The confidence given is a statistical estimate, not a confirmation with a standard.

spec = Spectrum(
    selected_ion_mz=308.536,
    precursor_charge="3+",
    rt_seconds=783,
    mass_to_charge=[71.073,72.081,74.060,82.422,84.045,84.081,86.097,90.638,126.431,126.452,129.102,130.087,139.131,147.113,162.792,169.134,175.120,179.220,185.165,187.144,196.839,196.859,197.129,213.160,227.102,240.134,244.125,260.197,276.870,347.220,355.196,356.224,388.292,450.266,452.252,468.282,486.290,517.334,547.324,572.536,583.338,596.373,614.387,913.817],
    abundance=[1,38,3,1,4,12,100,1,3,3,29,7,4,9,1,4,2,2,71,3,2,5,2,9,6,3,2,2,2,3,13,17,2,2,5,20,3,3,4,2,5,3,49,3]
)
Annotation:
86.097  imm. L/I
185.165  a2
614.387  y5
72.081  imm. V
129.102  y1-H2O
468.282  int(PEKI)
356.224  y6^2
355.196  int(PEK)
84.081  imm. K-NH3
147.113  y1
213.160  b2
130.087  y1-NH3
227.102  int(PE)
452.252  int(PPEK)
169.134  int(VP-CO)
84.045  imm. E-H2O
596.373  y5-H2O
517.334  y4
74.060  y1^2
347.220  y6-H2O^2
388.292  y3
260.197  y2
197.129  int(VP)
ID: LVPPEKIK 99%
Elemental formula: C44H78N10O11 | Calculated monoisotopic mass: 922.5852 Da | Bond coverage: 6 of 7 | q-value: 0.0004 | Source protein: FAD-binding domain-containing protein (SMACR_07304, A0A8S8ZJW4) | Residues: 142-149

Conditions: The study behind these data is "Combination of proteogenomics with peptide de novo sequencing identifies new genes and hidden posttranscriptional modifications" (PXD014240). The sample was prepared from Sordaria macrospora. Sample conditions: strain: R19027 (wild type); genotype: wild type; genome: PRJNA391581; material: mycelium; time: 7 days; medium: BMM liquid medium; method: trypsin digestion, pH 8. Proteolytic enzyme: trypsin.